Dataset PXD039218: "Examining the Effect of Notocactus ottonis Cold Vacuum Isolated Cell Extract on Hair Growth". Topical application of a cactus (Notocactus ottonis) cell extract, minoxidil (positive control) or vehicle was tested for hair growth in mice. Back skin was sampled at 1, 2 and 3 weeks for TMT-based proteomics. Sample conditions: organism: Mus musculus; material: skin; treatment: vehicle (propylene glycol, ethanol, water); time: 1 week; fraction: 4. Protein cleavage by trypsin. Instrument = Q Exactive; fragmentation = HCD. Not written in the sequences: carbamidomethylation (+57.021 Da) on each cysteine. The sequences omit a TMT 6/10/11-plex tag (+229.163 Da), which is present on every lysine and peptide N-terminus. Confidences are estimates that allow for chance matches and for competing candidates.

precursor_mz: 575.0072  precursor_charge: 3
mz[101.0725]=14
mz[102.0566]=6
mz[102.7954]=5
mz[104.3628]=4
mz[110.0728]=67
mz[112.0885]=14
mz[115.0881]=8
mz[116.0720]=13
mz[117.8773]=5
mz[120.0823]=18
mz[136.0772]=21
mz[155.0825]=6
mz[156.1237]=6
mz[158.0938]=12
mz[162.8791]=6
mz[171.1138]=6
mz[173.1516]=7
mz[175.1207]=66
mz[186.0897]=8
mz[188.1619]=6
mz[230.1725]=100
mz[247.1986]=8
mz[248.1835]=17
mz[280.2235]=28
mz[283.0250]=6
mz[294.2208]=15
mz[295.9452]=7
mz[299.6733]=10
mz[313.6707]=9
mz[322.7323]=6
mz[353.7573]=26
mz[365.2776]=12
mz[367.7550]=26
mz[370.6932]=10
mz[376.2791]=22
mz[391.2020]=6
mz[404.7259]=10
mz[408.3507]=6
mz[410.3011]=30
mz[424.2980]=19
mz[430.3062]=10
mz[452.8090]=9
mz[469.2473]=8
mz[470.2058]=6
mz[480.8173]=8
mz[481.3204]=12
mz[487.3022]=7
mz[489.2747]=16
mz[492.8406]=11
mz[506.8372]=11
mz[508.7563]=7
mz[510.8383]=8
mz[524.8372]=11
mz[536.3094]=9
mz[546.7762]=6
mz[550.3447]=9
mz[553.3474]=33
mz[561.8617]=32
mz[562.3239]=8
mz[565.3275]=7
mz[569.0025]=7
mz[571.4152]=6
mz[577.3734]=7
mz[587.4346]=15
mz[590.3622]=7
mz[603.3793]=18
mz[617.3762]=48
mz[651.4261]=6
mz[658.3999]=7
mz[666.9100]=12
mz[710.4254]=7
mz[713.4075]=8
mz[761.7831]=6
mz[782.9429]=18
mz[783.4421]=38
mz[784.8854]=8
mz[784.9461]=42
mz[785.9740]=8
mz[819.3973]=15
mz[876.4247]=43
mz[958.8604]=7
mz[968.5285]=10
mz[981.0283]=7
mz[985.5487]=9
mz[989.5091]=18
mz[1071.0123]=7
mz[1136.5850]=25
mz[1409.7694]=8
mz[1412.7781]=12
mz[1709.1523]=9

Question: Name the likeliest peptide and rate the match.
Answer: KFIGGSGQVSER
Match probability: 0.99
Close rivals: none

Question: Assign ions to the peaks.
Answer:
ion	m/z
immonium Q	101.07
immonium E	102.06
immonium R-NH3	112.09
immonium F	120.08
y1-NH3	158.09
y1	175.12
intact tag	230.17
b1++	294.22
b2++	367.76
b3++	424.30
b4++	452.81
b5++	481.32
b6++	524.84
b7++	553.35
prec-H2O+++	569.00
b1	587.43
b8++	617.38
b9-NH3++	658.40
b9++	666.91
b10++	710.43
y8	819.40
y9	876.42
y10	989.51
y11	1136.59

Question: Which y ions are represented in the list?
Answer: y1, y8, y9, y10 and y11.

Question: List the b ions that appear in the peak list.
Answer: b1, b2, b3, b4, b5, b6, b7, b8, b9 and b10.

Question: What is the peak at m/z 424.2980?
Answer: The ion b3++ accounts for m/z 424.2980: the first 3 residues (KFI), charge 2+.

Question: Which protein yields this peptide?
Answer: Amine oxidase [flavin-containing] B (Maob, Q8BW75, Mus musculus), residues 209 to 220.